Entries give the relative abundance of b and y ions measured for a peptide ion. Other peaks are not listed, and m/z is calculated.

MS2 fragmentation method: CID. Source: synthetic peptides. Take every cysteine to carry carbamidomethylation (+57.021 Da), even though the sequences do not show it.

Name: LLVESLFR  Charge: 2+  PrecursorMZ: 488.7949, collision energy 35
175.1190, 1% (y1)
227.1754, 33% (b2)
322.1874, 8% (y2)
326.1767, 8% (y5++)
326.2438, 8% (b3)
375.7109, 11% (y6++)
432.2529, 1% (y7++)
435.2714, 4% (y3)
455.2864, 7% (b4)
522.3035, 17% (y4)
542.3184, 2% (b5)
651.3461, 34% (y5)
655.4025, 4% (b6)
750.4145, 100% (y6)
802.4709, 2% (b7)
863.4985, 3% (y7)

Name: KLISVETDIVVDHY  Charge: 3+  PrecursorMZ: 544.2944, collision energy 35
160.0737, 1% (y2++)
178.1388, 1% (b3++)
182.0812, 21% (y1)
217.5871, 1% (y3++)
242.1863, 2% (b2)
267.1214, 2% (y4++)
271.1891, 1% (b5++)
316.6556, 17% (y5++)
319.1401, 4% (y2)
335.7103, 1% (b6++)
355.2704, 6% (b3)
373.1976, 13% (y6++)
386.2342, 3% (b7++)
430.7111, 5% (y7++)
434.1670, 22% (y3)
442.3024, 4% (b4)
443.7477, 11% (b8++)
533.2354, 77% (y4)
541.3708, 1% (b5)
545.7562, 1% (y9++)
549.8239, 22% (b10++)
595.2904, 2% (y10++)
599.3581, 22% (b11++)
632.3038, 72% (y5)
638.8064, 4% (y11++)
656.8716, 7% (b12++)
695.3484, 5% (y12++)
725.4010, 100% (b13++)
745.3879, 8% (y6)
771.4611, 4% (b7)
860.4149, 4% (y7)
886.4880, 25% (b8)
961.4625, 2% (y8)
999.5721, 20% (b9)
1090.5051, 1% (y9)
1098.6405, 2% (b10)
1189.5735, 1% (y10)
1197.7089, 1% (b11)
1276.6056, 1% (y11)
1312.7358, 1% (b12)

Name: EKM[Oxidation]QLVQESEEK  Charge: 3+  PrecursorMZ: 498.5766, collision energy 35
147.1128, 1% (y1)
246.6187, 1% (y4++)
258.1448, 6% (b2)
267.1230, 2% (b4++)
276.1554, 6% (y2)
311.1400, 2% (y5++)
323.6651, 3% (b5++)
373.1993, 13% (b6++)
375.1692, 27% (y6++)
405.1802, 4% (b3)
405.1980, 4% (y3)
424.7034, 12% (y7++)
437.2286, 10% (b7++)
481.2455, 20% (y8++)
492.2300, 78% (y4)
533.2388, 2% (b4)
545.2659, 5% (b9++)
545.2748, 5% (y9++)
609.7872, 5% (b10++)
618.7925, 4% (y10++)
621.2726, 35% (y5)
646.3229, 8% (b5)
682.8400, 51% (y11++)
745.3913, 3% (b6)
749.3312, 100% (y6)
848.3996, 5% (y7)
873.4499, 1% (b7)
961.4836, 1% (y8)

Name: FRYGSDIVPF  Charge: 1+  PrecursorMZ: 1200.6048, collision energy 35
362.2074, 1% (y3)
467.2401, 1% (b3)
524.2616, 1% (b4)
590.3184, 1% (y5)
611.2936, 2% (b5)
677.3505, 1% (y6)
726.3206, 100% (b6)
734.3719, 1% (y7)
839.4046, 10% (b7)
897.4352, 1% (y8)
938.4730, 17% (b8)
1035.5258, 4% (b9)
1053.5364, 25% (y9)

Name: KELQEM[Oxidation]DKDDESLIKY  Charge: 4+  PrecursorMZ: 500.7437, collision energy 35
182.0812, 65% (y1)
186.1181, 1% (b3++)
212.1337, 3% (y3++)
250.1474, 1% (b4++)
258.1448, 2% (b2)
268.6758, 18% (y4++)
310.1761, 12% (y2)
312.1918, 19% (y5++)
314.6687, 4% (b5++)
340.1673, 1% (b8+++)
371.2289, 8% (b3)
376.7131, 2% (y6++)
388.1864, 11% (b6++)
409.2031, 8% (y10+++)
423.2602, 95% (y3)
445.6998, 4% (b7++)
458.2149, 6% (y11+++)
488.8768, 46% (b12+++)
509.7473, 5% (b8++)
526.5715, 20% (b13+++)
536.3442, 34% (y4)
543.9153, 4% (y13+++)
567.2608, 4% (b9++)
581.6099, 6% (y14+++)
606.9645, 84% (b15+++)
613.3010, 9% (y10++)
623.3763, 28% (y5)
624.6241, 27% (y15+++)
624.7743, 27% (b10++)
628.3301, 7% (b5)
686.8187, 21% (y11++)
689.2956, 84% (b11++)
732.8116, 100% (b12++)
751.3400, 3% (y12++)
752.4189, 1% (y6)
775.3655, 2% (b6)
789.3536, 19% (b13++)
815.3693, 1% (y13++)
845.8956, 25% (b14++)
867.4458, 1% (y7)
890.3924, 1% (b7)
982.4728, 1% (y8)
1110.5677, 1% (y9)
1133.5143, 1% (b9)

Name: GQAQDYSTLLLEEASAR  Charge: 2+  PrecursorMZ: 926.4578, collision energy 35
333.1881, 8% (y3)
385.1830, 11% (b4)
404.2252, 13% (y4)
500.2100, 12% (b5)
501.2849, 1% (y9++)
533.2678, 43% (y5)
595.3248, 6% (y11++)
662.3104, 97% (y6)
663.2733, 22% (b6)
734.3699, 5% (y13++)
750.3053, 18% (b7)
775.3945, 93% (y7)
798.3992, 51% (y14++)
833.9178, 40% (y15++)
851.3530, 17% (b8)
888.4785, 100% (y8)
897.9471, 3% (y16++)
964.4371, 21% (b9)
1001.5626, 54% (y9)
1077.5211, 50% (b10)
1102.6102, 39% (y10)
1189.6423, 70% (y11)
1190.6052, 60% (b11)
1319.6478, 13% (b12)
1352.7056, 37% (y12)
1448.6903, 17% (b13)
1467.7325, 41% (y13)
1519.7275, 29% (b14)
1595.7911, 6% (y14)
1606.7595, 4% (b15)
1666.8282, 11% (y15)
1677.7966, 13% (b16)

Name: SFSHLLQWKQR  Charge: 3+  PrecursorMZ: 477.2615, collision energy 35
152.0924, 1% (y2++)
175.1190, 4% (y1)
216.1399, 3% (y3++)
230.1030, 1% (b4++)
235.1077, 11% (b2)
303.1775, 7% (y2)
309.1795, 4% (y4++)
322.1397, 4% (b3)
343.1870, 1% (b6++)
373.2088, 1% (y5++)
407.2163, 2% (b7++)
429.7509, 13% (y6++)
431.2725, 12% (y3)
459.1987, 26% (b4)
486.2929, 14% (y7++)
500.2560, 2% (b8++)
554.8223, 30% (y8++)
572.2827, 4% (b5)
598.3384, 100% (y9++)
617.3518, 11% (y4)
628.3328, 2% (b10++)
671.8726, 3% (y10++)
685.3668, 4% (b6)
745.4104, 4% (y5)
813.4254, 2% (b7)
858.4944, 3% (y6)
971.5785, 2% (y7)
999.5047, 1% (b8)

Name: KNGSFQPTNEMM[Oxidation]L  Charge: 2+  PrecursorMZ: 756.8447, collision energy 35
243.1452, 2% (b2)
279.1373, 8% (y2)
300.1666, 4% (b3)
331.6665, 1% (b6++)
380.1928, 2% (b7++)
387.1987, 1% (b4)
410.1778, 7% (y3)
534.2671, 12% (b5)
539.2204, 3% (y4)
552.2595, 4% (b10++)
653.2633, 8% (y5)
662.3256, 86% (b6)
691.2974, 43% (b12++)
759.3784, 1% (b7)
851.3638, 100% (y7)
860.4261, 8% (b8)
974.4690, 8% (b9)
979.4223, 11% (y8)
1103.5116, 10% (b10)
1126.4907, 4% (y9)
1213.5228, 1% (y10)
1234.5521, 20% (b11)
1270.5442, 3% (y11)
1384.5872, 2% (y12)

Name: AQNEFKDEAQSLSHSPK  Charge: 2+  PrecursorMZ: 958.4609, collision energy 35
314.1459, 4% (b3)
331.1976, 22% (y3)
442.2352, 6% (y8++)
443.1885, 17% (b4)
468.2565, 13% (y4)
481.7143, 2% (b8++)
517.2329, 6% (b9++)
542.2751, 2% (y10++)
555.2885, 41% (y5)
581.2622, 2% (b10++)
590.2569, 13% (b5)
663.8361, 11% (y12++)
668.3726, 18% (y6)
681.3203, 3% (b12++)
718.3519, 15% (b6)
737.3702, 41% (y13++)
755.4046, 64% (y7)
793.3657, 40% (b14++)
833.3788, 65% (b7)
836.8817, 79% (b15++)
858.9130, 21% (y15++)
883.4632, 36% (y8)
885.4081, 39% (b16++)
962.4214, 9% (b8)
1033.4585, 15% (b9)
1083.5430, 81% (y10)
1161.5171, 20% (b10)
1198.5698, 100% (y11)
1248.5491, 11% (b11)
1326.6648, 49% (y12)
1361.6332, 41% (b12)
1448.6652, 12% (b13)
1473.7333, 50% (y13)
1585.7241, 39% (b14)
1602.7759, 5% (y14)
1672.7561, 25% (b15)
1716.8187, 1% (y15)